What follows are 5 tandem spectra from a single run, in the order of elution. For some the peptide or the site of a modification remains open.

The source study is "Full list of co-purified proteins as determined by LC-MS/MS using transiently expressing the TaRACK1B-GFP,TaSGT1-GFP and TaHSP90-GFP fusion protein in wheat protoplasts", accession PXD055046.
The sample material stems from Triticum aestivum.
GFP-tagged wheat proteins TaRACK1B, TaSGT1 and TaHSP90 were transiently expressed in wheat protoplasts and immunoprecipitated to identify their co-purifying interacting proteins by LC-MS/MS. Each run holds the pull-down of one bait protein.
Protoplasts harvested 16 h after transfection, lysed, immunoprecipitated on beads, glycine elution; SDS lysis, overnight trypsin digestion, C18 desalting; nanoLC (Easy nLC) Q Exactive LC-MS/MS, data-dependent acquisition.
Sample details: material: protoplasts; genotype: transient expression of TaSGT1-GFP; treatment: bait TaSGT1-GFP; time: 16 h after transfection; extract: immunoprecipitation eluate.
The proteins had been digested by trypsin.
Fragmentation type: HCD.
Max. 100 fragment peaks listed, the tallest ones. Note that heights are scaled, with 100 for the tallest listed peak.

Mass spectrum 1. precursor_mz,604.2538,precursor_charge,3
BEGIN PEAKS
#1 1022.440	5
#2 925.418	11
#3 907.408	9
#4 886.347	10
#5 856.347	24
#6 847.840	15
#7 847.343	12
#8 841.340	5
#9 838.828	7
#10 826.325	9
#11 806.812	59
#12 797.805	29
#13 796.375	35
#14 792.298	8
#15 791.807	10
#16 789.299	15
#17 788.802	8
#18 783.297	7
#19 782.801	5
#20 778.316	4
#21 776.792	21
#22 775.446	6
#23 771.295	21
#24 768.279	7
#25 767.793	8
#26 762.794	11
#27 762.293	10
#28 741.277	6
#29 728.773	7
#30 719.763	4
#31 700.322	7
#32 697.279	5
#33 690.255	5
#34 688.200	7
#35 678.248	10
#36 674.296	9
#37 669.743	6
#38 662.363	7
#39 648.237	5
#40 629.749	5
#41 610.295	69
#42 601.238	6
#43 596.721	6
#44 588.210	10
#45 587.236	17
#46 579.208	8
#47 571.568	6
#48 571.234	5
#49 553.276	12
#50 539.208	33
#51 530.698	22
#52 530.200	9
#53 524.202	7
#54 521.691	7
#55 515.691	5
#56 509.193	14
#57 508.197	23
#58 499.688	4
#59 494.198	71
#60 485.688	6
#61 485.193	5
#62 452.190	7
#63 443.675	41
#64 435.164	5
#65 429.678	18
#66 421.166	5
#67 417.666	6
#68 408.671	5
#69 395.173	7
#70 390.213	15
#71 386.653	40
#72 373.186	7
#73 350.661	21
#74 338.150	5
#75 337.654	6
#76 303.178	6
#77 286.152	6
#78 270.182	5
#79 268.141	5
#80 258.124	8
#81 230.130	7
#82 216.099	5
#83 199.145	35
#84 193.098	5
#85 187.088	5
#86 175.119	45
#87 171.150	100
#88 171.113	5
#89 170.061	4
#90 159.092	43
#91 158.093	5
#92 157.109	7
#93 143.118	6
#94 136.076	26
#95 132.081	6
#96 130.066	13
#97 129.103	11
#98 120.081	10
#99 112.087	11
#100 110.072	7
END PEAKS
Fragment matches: [(175.119, "y1"), (303.178, "y2"), (390.213, "y3"), (553.276, "y4"), (610.295, "y5"), (796.375, "y6"), (925.418, "y7"), (596.721, "y9(2+)"), (678.248, "y10(2+)"), (771.295, "y11(2+)"), (806.812, "y12(2+)"), (856.347, "y13(2+)"), (571.234, "y13(3+)"), (199.145, "b2"), (270.182, "b3"), (886.347, "b7"), (157.109, "y1-H2O"), (158.093, "y1-NH3"), (286.152, "y2-NH3"), (373.186, "y3-NH3"), (907.408, "y7-H2O"), (1022.440, "y8-NH3"), (588.210, "y9-NH3(2+)"), (669.743, "y10-NH3(2+)"), (762.293, "y11-H2O(2+)"), (797.805, "y12-H2O(2+)"), (847.343, "y13-H2O(2+)"), (847.840, "y13-NH3(2+)"), (171.150, "a2"), (143.118, "internal VA-CO"), (171.113, "internal VA"), (216.099, "internal SQ"), (230.130, "internal AW-CO"), (258.124, "internal AW"), (112.087, "immonium R-NH3"), (136.076, "immonium Y"), (159.092, "immonium W"), (571.568, "y13(3+) M+1"), (762.794, "y11-H2O(2+) M+1")]
Best match: VVAWYDNEWGYSQR and a calcium ion in place of two protons (+37.947 Da), position not fixed by the fragments
ID confidence: highly likely, 90%

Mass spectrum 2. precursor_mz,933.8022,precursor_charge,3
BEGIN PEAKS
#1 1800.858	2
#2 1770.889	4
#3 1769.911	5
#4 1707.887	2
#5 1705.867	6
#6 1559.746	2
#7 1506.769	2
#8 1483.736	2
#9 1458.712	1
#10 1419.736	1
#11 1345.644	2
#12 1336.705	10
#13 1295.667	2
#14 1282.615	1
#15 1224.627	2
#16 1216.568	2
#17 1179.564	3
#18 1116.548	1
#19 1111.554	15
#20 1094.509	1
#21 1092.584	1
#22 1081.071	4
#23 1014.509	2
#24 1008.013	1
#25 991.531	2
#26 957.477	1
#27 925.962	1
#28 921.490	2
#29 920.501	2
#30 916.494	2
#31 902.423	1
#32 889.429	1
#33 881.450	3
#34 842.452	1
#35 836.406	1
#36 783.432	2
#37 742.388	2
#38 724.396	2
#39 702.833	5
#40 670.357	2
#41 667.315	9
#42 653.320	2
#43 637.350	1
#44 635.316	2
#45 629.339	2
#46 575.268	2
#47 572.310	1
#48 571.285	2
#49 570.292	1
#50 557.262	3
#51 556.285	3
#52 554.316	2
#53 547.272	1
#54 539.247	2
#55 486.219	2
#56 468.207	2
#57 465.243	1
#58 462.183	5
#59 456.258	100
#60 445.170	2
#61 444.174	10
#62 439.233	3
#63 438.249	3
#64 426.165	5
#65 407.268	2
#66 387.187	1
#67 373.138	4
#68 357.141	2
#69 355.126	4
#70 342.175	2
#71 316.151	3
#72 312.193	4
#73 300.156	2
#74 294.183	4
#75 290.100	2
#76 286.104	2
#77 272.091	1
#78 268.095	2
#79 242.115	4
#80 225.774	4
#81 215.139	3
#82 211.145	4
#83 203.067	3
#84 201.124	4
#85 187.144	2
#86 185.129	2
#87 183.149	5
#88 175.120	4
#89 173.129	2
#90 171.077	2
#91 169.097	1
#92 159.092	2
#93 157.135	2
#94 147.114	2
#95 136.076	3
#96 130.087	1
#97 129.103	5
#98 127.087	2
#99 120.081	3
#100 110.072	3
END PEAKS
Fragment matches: [(175.120, "y1"), (456.258, "y4"), (571.285, "y5"), (670.357, "y6"), (783.432, "y7"), (920.501, "y8"), (991.531, "y9"), (1092.584, "y10"), (1336.705, "y12"), (1483.736, "y13"), (836.406, "y15(2+)"), (1800.858, "y16"), (957.477, "y17(2+)"), (1008.013, "y18(2+)"), (201.124, "b2"), (316.151, "b3"), (575.268, "b6"), (342.175, "y3-NH3"), (438.249, "y4-H2O"), (439.233, "y4-NH3"), (653.320, "y6-NH3"), (1419.736, "y13-CH4SO"), (1506.769, "y14-CH4SO"), (486.219, "b5-H2O"), (557.262, "b6-H2O"), (173.129, "a2"), (547.272, "a6"), (169.097, "internal AP"), (183.149, "internal PL-CO"), (187.144, "internal LT-CO"), (203.067, "internal SD"), (211.145, "internal PL"), (215.139, "internal LT"), (272.091, "internal SDS-H2O"), (290.100, "internal SDS"), (294.183, "internal PLT-H2O"), (312.193, "internal PLT"), (465.243, "internal HIVD"), (554.316, "internal PLTIE"), (110.072, "immonium H"), (120.081, "immonium F")]
Best match: ISDSTAPLTIETSM(+15.99)PFTAHIVDPPSR
ID confidence: almost certain, 99%
Modifications: oxidation on M14
Calculated monoisotopic mass: 2798.3797 Da
Precursor error: +1.8 ppm
Bond coverage: 17 of 25

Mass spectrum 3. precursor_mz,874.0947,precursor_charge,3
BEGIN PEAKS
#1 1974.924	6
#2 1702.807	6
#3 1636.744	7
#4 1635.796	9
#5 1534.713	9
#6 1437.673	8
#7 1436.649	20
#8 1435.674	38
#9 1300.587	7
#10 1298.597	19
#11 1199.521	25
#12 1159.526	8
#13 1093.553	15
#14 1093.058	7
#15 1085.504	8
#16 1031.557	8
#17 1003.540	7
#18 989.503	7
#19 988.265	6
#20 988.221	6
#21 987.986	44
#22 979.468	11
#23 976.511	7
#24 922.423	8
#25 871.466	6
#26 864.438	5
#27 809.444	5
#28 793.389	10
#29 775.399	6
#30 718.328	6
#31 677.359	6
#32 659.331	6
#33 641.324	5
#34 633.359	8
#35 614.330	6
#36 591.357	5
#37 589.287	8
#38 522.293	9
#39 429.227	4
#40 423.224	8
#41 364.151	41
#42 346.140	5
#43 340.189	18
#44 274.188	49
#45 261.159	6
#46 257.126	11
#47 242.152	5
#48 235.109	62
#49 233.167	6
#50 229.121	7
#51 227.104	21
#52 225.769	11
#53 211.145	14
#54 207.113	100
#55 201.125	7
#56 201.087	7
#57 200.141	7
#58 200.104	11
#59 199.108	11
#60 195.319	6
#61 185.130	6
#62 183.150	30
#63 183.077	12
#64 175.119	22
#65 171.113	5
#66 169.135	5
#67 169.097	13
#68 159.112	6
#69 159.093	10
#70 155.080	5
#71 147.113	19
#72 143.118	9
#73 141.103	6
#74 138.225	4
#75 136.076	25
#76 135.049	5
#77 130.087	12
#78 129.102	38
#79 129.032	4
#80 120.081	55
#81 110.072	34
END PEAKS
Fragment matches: [(175.119, "y1"), (274.188, "y2"), (589.287, "y5"), (793.389, "y7"), (922.423, "y8"), (1085.504, "y9"), (1199.521, "y10"), (1298.597, "y11"), (1435.674, "y12"), (718.328, "y12(2+)"), (1534.713, "y13"), (1635.796, "y14"), (1974.924, "y17"), (987.986, "y17(2+)"), (1093.058, "y19(2+)"), (235.109, "b2"), (364.151, "b3"), (979.468, "y17-NH3(2+)"), (346.140, "b3-H2O"), (207.113, "a2"), (141.103, "internal AP-CO"), (169.097, "internal AP"), (183.077, "internal EA-H2O"), (183.150, "internal PL-CO"), (199.108, "internal PE-CO"), (201.087, "internal EA"), (201.125, "internal TV"), (211.145, "internal PL"), (227.104, "internal PE"), (340.189, "internal LPE"), (677.359, "internal PELTVH"), (110.072, "immonium H"), (120.081, "immonium F"), (136.076, "immonium Y"), (1093.553, "y19(2+) M+1")]
Best match: SFEAPLPELTVHVNYEGFAEDVR selected as M+1
ID confidence: almost certain, 99%
Modifications: none
Calculated monoisotopic mass: 2618.2653 Da
Bond coverage: 15 of 22

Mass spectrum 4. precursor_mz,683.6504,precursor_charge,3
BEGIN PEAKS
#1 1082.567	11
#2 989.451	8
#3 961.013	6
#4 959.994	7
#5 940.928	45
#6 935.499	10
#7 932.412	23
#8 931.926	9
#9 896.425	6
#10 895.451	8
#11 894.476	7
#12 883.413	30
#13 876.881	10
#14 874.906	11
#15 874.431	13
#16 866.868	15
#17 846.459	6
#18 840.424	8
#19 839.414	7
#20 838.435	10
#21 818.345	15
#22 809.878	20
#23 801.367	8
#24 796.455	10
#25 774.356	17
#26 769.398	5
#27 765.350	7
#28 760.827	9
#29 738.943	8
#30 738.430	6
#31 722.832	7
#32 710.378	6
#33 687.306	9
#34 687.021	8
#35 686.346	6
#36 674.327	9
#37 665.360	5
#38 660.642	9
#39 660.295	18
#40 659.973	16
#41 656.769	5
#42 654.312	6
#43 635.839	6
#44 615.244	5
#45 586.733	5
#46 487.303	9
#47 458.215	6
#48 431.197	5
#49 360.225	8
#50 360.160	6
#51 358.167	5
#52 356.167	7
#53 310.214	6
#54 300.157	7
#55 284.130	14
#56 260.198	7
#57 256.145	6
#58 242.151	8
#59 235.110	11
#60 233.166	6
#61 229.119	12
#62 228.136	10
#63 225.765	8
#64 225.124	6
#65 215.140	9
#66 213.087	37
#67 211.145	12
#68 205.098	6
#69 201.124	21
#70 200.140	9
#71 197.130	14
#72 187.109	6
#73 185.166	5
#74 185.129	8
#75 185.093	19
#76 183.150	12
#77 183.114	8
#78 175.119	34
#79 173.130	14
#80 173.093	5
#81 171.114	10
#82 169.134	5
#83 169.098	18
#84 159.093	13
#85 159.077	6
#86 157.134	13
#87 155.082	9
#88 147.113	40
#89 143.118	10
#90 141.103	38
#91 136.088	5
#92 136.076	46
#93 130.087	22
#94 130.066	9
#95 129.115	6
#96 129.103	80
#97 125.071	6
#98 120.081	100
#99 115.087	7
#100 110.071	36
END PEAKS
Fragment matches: [(147.113, "y1"), (360.225, "y3"), (458.215, "y7(2+)"), (674.327, "y11(2+)"), (774.356, "y13(2+)"), (809.878, "y14(2+)"), (883.413, "y15(2+)"), (940.928, "y16(2+)"), (989.451, "y17(2+)"), (659.973, "y17(3+)"), (169.098, "b2"), (284.130, "b3"), (431.197, "b4"), (129.103, "y1-H2O"), (130.087, "y1-NH3"), (765.350, "y13-H2O(2+)"), (801.367, "y14-NH3(2+)"), (874.906, "y15-NH3(2+)"), (931.926, "y16-H2O(2+)"), (932.412, "y16-NH3(2+)"), (141.103, "a2"), (300.157, "internal EAV"), (120.081, "immonium F")]
Best match: APDFAAEAVFDQEFINVK, carrying a potassium ion in place of a proton (+37.956 Da) at an undetermined site
ID confidence: highly likely, 90%

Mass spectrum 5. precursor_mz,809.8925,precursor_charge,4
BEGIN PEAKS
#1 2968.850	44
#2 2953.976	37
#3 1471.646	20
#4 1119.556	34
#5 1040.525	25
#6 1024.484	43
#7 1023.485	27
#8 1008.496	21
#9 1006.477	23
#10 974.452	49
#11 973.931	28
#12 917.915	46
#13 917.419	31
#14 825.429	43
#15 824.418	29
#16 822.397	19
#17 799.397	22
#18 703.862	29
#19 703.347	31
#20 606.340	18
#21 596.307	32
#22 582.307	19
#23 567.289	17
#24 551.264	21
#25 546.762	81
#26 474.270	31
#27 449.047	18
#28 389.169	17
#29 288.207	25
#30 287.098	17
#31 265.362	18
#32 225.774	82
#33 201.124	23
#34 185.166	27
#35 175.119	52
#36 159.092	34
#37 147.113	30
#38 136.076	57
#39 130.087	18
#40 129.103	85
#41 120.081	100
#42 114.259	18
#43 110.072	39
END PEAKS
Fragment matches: [(175.119, "y1"), (288.207, "y2"), (474.270, "y4"), (1006.477, "y9"), (1119.556, "y10"), (917.419, "y17(2+)"), (973.931, "y18(2+)"), (1023.485, "y19(2+)"), (546.762, "b10(2+)"), (596.307, "b11(2+)"), (551.264, "y10-H2O(2+)"), (389.169, "internal GHGH"), (110.072, "immonium H"), (120.081, "immonium F"), (159.092, "immonium W"), (917.915, "y17(2+) M+1")]
Best match: LTGHGHFVQDVVISSDGQFALSGSWDGELR and a sodium ion in place of a proton (+21.982 Da), position not fixed by the fragments
ID confidence: less likely, 35%